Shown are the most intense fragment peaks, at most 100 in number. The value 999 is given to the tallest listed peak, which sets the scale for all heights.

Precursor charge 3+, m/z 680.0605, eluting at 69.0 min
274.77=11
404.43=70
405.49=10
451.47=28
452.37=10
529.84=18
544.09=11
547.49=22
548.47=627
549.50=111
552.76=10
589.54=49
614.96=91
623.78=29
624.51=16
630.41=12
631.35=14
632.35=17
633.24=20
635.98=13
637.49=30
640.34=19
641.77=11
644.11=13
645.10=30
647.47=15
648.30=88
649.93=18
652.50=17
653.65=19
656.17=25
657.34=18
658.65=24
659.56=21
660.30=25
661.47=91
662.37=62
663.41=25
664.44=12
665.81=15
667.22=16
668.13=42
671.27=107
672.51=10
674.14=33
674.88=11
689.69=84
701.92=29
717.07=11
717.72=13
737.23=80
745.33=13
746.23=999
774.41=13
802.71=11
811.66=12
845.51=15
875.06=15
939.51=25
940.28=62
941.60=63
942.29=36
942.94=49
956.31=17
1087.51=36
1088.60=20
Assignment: [+304.2071]-VPSEQSSGTSLLPK[+304.2071]
P(correct): 99%
Elemental formula: C77[13C]14H154N18[15N]4O29; Precursor mass error: -0.3 ppm; Share of listed intensity explained: 60%; Cleavages seen: 5 of 13; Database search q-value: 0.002; Protein match: S100P-binding protein (S100PBP, Q96BU1); Species: Homo sapiens; Stretches of unproven order: P2-T9, S10-L11
Annotated peaks: 451.47 [y1 +K[+304.2071]], 548.47 [y2 +P], 404.43 [b1 +[+304.2071]-V], 589.54 [b9^2], 689.69 [b11^2 +SL], 746.23 [b12^2 +L], 737.23 [b12-H2O^2], 661.47 [y3 or y10^2], 405.49 [b1+i], 452.37 [y1+i], 549.50 [y2+i]

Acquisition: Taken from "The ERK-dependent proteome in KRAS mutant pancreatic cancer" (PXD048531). The analysed material came from Homo sapiens. Sample conditions: material: cultured cells; health: pancreatic ductal adenocarcinoma (KRAS mutant); extract: total peptides (global proteome); multiplexed conditions: SCH772984 1 uM vs vehicle (DMSO), 1 h and 24 h; fraction: 8. Digestion was done with trypsin. Spectra were acquired by CID fragmentation; the instrument was Orbitrap Fusion Lumos. Expect fragment mass errors of up to 0.5 m/z.